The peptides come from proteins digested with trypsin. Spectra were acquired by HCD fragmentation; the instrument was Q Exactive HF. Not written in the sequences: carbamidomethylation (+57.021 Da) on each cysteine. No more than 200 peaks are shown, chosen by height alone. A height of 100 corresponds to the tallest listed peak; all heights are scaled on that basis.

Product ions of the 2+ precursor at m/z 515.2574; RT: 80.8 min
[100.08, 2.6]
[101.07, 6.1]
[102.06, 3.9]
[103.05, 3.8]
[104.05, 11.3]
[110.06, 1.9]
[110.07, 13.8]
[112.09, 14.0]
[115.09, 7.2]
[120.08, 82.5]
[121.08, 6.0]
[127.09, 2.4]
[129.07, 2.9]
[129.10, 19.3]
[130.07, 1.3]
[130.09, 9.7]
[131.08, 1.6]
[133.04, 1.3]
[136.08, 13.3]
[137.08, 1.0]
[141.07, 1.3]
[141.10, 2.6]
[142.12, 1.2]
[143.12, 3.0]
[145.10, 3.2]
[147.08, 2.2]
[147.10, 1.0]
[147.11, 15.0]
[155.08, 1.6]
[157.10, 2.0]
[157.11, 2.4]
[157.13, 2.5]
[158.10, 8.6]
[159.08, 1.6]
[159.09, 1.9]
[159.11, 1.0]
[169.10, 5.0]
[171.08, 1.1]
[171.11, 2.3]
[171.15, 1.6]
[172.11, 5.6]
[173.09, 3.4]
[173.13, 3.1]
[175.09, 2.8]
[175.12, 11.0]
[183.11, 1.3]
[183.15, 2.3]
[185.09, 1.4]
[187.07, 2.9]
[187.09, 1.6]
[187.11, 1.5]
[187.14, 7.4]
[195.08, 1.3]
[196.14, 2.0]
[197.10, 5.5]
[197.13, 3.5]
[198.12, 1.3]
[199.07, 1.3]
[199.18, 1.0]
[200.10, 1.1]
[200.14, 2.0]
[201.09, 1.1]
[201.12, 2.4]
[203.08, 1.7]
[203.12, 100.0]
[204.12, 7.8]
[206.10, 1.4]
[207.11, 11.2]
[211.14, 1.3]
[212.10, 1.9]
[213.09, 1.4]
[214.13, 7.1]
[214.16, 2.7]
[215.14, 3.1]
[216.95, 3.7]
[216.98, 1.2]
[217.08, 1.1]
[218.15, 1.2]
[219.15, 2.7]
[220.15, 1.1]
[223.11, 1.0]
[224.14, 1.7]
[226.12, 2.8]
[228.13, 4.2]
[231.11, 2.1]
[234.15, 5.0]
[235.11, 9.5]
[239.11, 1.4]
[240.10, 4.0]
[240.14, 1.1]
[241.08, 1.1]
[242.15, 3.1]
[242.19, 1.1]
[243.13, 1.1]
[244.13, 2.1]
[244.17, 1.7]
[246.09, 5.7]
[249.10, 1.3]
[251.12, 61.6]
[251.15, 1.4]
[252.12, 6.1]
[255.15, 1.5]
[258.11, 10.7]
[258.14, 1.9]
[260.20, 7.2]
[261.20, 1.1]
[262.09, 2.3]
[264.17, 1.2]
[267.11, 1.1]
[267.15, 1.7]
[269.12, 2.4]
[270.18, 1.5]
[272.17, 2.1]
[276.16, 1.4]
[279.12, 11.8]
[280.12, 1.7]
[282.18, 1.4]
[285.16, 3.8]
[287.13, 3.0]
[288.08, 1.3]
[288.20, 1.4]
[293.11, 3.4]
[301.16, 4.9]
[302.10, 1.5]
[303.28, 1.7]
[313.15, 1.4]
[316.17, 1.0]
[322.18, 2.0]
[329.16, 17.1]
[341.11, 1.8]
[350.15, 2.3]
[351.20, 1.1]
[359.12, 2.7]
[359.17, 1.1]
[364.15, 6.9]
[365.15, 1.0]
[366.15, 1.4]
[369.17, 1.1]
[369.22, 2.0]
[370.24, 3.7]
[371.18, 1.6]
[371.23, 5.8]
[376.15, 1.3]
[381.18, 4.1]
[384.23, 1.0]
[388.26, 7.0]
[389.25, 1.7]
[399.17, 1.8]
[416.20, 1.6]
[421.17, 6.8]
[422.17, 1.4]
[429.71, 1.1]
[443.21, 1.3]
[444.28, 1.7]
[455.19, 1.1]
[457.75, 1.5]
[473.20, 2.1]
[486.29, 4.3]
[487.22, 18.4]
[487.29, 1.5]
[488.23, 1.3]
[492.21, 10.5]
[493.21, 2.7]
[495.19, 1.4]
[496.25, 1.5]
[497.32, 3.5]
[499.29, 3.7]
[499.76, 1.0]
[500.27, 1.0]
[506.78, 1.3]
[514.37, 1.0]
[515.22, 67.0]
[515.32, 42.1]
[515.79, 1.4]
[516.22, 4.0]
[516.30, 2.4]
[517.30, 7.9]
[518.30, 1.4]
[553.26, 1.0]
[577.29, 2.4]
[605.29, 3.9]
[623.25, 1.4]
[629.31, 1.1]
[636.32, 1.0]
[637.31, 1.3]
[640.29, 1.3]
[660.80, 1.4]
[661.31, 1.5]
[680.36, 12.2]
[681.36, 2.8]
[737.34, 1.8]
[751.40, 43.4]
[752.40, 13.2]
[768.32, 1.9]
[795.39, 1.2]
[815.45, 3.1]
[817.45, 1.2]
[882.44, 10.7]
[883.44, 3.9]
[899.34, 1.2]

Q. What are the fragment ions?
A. 147.11 y1, 260.20 y2, 388.26 y3, 517.30 y4, 680.36 y5, 751.40 y6, 882.44 y7, 279.12 b2, 350.15 b3, 129.10 y1-H2O, 130.09 y1-NH3, 242.19 y2-H2O, 370.24 y3-H2O, 371.23 y3-NH3, 499.29 y4-H2O, 500.27 y4-NH3, 251.12 a2, 364.15 internal-AYE, 366.15 internal-MAY, 421.17 internal-YEQ, 492.21 internal-AYEQ, 495.19 internal-MAYE, 101.07 imm(Q), 102.06 imm(E), 104.05 imm(M), 120.08 imm(F), 136.08 imm(Y), 121.08 imm(F) 13C, 137.08 imm(Y) 13C, 252.12 a2 13C, 261.20 y2 13C, 280.12 b2 13C, 365.15 internal-AYE 13C, 422.17 internal-YEQ 13C, 493.21 internal-AYEQ 13C, 518.30 y4 13C, 681.36 y5 13C, 752.40 y6 13C, 883.44 y7 13C

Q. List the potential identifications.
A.
1. FMAYEQIK 0.99

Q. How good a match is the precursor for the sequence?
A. Calculated m/z 515.2573 implies an error of +0.1 ppm.